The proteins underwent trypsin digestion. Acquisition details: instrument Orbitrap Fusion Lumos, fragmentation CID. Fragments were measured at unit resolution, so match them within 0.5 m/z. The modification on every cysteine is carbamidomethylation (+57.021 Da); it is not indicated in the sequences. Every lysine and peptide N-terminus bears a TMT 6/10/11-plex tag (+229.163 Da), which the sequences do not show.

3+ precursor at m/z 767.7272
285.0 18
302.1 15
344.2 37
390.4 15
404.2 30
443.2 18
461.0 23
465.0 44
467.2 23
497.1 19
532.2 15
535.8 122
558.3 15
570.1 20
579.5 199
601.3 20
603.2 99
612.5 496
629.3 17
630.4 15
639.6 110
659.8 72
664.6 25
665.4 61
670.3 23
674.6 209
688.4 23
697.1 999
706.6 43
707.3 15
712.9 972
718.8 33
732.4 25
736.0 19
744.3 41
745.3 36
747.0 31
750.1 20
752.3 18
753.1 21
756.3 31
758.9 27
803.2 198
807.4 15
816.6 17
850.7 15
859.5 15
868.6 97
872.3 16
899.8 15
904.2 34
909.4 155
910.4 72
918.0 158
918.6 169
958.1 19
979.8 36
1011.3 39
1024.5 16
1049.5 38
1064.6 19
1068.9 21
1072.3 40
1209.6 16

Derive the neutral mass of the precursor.
The neutral mass is 2300.160 Da, from (m/z − 1.00728) × 3.

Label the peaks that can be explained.
467.2 y3 +WDF | 909.4 y7 | 979.8 y14(2+) | 344.2 b1 +N | 670.3 b4 +PQT | 404.2 b5(2+) +H | 461.0 b6(2+) +L | 639.6 b7(2+) +K | 803.2 b10(2+) +DPD | 535.8 b10(3+) | 868.6 b11(2+) +M | 579.5 b11(3+) | 918.0 b12(2+) +V | 612.5 b12(3+) | 1011.3 b13(2+) +W | 674.6 b13(3+) | 1068.9 b14(2+) +D | 712.9 b14(3+) | 697.1 b8(2+) or y5 | 910.4 y7 13C

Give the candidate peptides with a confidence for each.
NPQTHLKDPDMVWDF
Chance of being right: 99%
Competing matches: n/a

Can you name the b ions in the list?
b1, b4, b5, b6, b7, b10, b11, b12, b13 and b14.

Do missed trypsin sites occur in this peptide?
1 altogether: after K7.